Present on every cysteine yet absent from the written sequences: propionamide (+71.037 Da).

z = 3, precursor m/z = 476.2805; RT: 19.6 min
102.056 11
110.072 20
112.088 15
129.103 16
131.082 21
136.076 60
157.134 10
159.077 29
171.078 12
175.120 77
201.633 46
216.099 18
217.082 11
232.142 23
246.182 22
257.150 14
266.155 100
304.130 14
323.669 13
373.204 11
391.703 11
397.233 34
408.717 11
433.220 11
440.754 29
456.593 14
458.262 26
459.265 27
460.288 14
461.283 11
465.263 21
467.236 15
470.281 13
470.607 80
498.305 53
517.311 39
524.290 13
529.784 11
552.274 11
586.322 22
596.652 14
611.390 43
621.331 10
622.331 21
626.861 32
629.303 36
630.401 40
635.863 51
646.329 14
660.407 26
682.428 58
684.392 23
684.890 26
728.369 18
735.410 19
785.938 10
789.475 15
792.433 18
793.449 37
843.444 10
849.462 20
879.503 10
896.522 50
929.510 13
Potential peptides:
#1 RVLELAVDEARR, probability 99%
Mods: none
Chemical formula: C60H107N21O19
Calculated monoisotopic mass: 1425.8052 Da
Precursor error: +10.1 ppm
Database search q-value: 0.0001
Fragment matches:
ion	m/z
y4²⁺	266.155
parent-NH3³⁺	470.607
y1	175.120
b6	682.428
b4	498.305
y11²⁺	635.863
b8	896.522
y3²⁺	201.633
b5	611.390
y5-NH3	629.303
b11²⁺	626.861
y10²⁺	586.322
y8²⁺	465.263
y6-NH3	728.369
immonium R-NH3	112.088
y4-H2O²⁺	257.150
y5	646.329
y8	929.510
y5²⁺	323.669
y6²⁺	373.204
y7²⁺	408.717
y9²⁺	529.784
immonium E	102.056
b8-NH3	879.503

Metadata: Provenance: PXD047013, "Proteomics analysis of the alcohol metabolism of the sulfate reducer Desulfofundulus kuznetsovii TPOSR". Sample from Desulfofundulus sp. TPOSR. Sample details: strain: TPOSR (DSM 110707); genome: GCF_011393055.1; material: cells; treatment: lactate (20 mM) as electron donor; time: mid-exponential phase. Digestion: trypsin. For these measurements the instrument was Orbitrap Exploris 480 and fragmentation was done by HCD.